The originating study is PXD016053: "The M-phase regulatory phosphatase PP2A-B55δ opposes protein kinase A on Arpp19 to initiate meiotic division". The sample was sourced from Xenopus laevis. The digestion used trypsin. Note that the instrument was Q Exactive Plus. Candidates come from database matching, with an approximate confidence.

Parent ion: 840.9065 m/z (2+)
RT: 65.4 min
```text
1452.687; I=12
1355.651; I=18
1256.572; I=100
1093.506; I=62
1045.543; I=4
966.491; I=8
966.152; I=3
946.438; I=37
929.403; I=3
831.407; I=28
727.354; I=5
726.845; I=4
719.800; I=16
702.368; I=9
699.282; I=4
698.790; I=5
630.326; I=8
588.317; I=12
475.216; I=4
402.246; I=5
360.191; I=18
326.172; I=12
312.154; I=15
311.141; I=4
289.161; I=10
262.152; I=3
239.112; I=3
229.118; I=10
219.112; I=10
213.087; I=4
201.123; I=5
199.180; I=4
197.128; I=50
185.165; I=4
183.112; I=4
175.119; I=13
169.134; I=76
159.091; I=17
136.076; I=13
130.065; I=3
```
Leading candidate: IDPVYFDENWLNR [firm]
Elemental formula: C78H109N19O23; Theoretical neutral mass: 1679.7944 Da; Precursor error: +2.4 ppm; Bond coverage: 10 of 12; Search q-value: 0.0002
Explained peaks:
```text
1452.687; I=12 [y11]
1355.651; I=18 [y10]
1256.572; I=100 [y9]
1093.506; I=62 [y8]
1045.543; I=4 [?]
966.491; I=8 [?]
966.152; I=3 [?]
946.438; I=37 [y7]
929.403; I=3 [y7-NH3]
831.407; I=28 [y6]
727.354; I=5 [?]
726.845; I=4 [y11²⁺]
719.800; I=16 [?]
702.368; I=9 [y5]
699.282; I=4 [?]
698.790; I=5 [?]
630.326; I=8 [?]
588.317; I=12 [?]
475.216; I=4 [DPVY internal]
402.246; I=5 [y3]
360.191; I=18 [PVY internal]
326.172; I=12 [b3]
312.154; I=15 [DPV internal]
311.141; I=4 [YF internal]
289.161; I=10 [y2]
262.152; I=3 [?]
239.112; I=3 [?]
229.118; I=10 [b2]
219.112; I=10 [?]
213.087; I=4 [DP internal]
201.123; I=5 [a2]
199.180; I=4 [?]
197.128; I=50 [PV internal]
185.165; I=4 [?]
183.112; I=4 [?]
175.119; I=13 [y1]
169.134; I=76 [PV-CO internal]
159.091; I=17 [immonium W]
136.076; I=13 [immonium Y]
130.065; I=3 [?]
```